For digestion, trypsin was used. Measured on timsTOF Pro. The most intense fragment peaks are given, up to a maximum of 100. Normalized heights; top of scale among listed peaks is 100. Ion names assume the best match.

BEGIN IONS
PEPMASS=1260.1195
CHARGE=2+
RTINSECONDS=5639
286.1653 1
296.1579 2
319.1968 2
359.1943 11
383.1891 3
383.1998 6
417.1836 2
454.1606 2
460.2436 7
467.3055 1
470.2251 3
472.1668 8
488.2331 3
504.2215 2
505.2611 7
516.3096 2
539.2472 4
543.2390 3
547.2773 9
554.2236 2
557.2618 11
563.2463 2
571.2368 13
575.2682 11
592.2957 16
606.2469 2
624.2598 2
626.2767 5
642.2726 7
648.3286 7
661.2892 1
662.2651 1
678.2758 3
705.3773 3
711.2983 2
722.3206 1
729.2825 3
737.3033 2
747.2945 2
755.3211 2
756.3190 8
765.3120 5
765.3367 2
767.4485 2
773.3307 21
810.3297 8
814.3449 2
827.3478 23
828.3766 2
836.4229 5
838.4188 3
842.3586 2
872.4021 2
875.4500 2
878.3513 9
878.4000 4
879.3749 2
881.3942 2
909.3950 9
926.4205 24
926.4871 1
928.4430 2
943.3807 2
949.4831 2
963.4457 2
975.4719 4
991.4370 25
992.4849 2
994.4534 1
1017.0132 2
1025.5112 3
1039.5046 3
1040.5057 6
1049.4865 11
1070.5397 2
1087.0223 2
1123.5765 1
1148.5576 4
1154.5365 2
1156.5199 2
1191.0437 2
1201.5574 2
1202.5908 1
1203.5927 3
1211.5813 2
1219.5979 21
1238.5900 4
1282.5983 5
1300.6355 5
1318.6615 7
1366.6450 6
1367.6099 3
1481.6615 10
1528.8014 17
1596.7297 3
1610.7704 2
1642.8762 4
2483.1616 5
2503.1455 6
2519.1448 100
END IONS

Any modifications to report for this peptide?
Yes, this peptide has acetylation on the N-terminus, propionamide on C7 and propionamide on C15.

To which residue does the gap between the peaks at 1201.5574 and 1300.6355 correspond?
Delta = 99.0781; match: valine (V) (residue mass 99.0684).

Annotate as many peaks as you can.
* 359.1943 = y3
* 460.2436 = y4
* 547.2773 = y5
* 648.3286 = y6
* 875.4500 = y8
* 1049.4865 = y9
* 1148.5576 = y10
* 1219.5979 = y11
* 1318.6615 = y12
* 1528.8014 = y14
* 1203.5927 = y22++
* 488.2331 = b5
* 575.2682 = b6
* 878.3513 = b8
* 991.4370 = b9
* 1201.5574 = b11
* 1300.6355 = b12
* 1202.5908 = y11-NH3
* 296.1579 = b3-H2O
* 383.1891 = b4-H2O
* 470.2251 = b5-H2O
* 557.2618 = b6-H2O
* 963.4457 = a9

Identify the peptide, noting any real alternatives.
{"(ac)-AISSSSC(pam)ELPLVAVC(pam)QVTSTPDK": 0.99}

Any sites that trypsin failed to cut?
The peptide contains none.

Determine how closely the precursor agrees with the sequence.
Since the calculated m/z is 1260.1220, the error works out to -2.0 ppm.

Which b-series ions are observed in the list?
b5, b6, b8, b9, b11 and b12.

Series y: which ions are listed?
y3, y4, y5, y6, y8, y9, y10, y11, y12, y14 and y22.